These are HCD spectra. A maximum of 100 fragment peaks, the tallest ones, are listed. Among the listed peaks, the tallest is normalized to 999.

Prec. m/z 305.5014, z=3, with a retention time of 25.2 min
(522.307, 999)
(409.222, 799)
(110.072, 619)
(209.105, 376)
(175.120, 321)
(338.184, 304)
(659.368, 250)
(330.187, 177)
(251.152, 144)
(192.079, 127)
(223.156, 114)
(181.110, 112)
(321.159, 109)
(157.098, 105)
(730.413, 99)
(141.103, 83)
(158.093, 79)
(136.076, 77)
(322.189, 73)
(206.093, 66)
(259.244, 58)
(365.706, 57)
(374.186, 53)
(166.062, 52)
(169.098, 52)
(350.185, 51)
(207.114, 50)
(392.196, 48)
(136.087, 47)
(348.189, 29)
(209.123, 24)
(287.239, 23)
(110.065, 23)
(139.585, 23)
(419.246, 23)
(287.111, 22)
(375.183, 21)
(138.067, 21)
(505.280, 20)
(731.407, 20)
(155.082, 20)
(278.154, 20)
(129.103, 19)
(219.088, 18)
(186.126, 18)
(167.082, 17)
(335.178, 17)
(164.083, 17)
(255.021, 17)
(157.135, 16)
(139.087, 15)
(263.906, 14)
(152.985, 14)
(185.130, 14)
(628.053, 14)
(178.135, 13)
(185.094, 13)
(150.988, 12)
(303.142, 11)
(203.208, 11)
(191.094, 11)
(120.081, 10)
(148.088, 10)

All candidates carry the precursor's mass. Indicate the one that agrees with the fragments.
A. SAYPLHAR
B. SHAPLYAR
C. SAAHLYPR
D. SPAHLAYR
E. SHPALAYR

Option D. The number of matched b and y ions is 2 for A, 4 for B, 1 for C, 8 for D and 4 for E.

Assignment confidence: confident, 99%
Interpreted peaks:
mz,ion
175.120,y1
338.184,y2
409.222,y3
522.307,y4
659.368,y5
330.187,y5²⁺
365.706,y6²⁺
185.094,b2
158.093,y1-NH3
321.159,y2-NH3
392.196,y3-NH3
505.280,y4-NH3
167.082,b2-H2O
375.183,b4-H2O
157.098,a2
141.103,internal PA-CO
157.135,internal LA-CO
169.098,internal PA
181.110,internal AH-CO
185.130,internal LA
209.105,internal AH
223.156,internal HL-CO
251.152,internal HL
322.189,internal AHL
419.246,internal PAHL
110.072,imm(H)
136.076,imm(Y)